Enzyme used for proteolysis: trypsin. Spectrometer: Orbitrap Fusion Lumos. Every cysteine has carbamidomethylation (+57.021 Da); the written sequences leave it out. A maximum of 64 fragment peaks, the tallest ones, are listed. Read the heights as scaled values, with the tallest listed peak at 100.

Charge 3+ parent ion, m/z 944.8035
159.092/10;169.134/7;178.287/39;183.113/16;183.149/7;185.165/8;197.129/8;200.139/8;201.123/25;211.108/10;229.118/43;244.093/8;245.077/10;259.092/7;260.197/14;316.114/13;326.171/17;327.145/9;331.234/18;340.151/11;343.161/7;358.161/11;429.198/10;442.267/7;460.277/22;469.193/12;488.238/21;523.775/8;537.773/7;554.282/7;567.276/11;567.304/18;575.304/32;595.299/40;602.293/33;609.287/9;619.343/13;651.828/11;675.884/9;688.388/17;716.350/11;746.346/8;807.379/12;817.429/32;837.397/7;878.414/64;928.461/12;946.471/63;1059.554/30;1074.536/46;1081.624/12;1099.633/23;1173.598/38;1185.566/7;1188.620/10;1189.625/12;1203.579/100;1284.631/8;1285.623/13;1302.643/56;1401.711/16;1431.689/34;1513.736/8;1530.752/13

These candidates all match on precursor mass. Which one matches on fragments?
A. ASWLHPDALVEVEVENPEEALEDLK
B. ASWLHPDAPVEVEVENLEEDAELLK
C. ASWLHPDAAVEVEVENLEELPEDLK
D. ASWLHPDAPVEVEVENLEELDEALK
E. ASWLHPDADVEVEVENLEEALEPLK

The answer is D, ASWLHPDAPVEVEVENLEELDEALK.

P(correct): 0.99
Matched peaks: 159.092 (W immonium), 169.134 (PV-CO internal), 197.129 (PV internal), 201.123 (VE-CO internal), 211.108 (VE-H2O internal), 229.118 (VE internal), 244.093 (EN internal), 245.077 (DE internal), 259.092 (EE internal), 260.197 (y2), 316.114 (DEA internal), 326.171 (PVE internal), 327.145 (b3-H2O), 331.234 (y3), 340.151 (EVE-H2O internal), 343.161 (VEN internal), 358.161 (EVE internal), 429.198 (LDEA internal), 442.267 (y4-H2O), 460.277 (y4), 488.238 (b9++), 537.773 (b10++), 554.282 (PVEVE internal), 567.304 (a5), 575.304 (y5), 595.299 (b5), 602.293 (b11++), 609.287 (PDAPVE internal), 651.828 (b12++), 688.388 (y6), 716.350 (b13++), 807.379 (b7), 817.429 (y7), 878.414 (b8), 928.461 (y8-H2O), 946.471 (y8), 1059.554 (y9), 1074.536 (b10), 1173.598 (y10), 1185.566 (b11-H2O), 1203.579 (b11), 1284.631 (b12-H2O), 1285.623 (y11-NH3), 1302.643 (b12), 1401.711 (y12), 1431.689 (b13), 1513.736 (y13-NH3), 1530.752 (b14)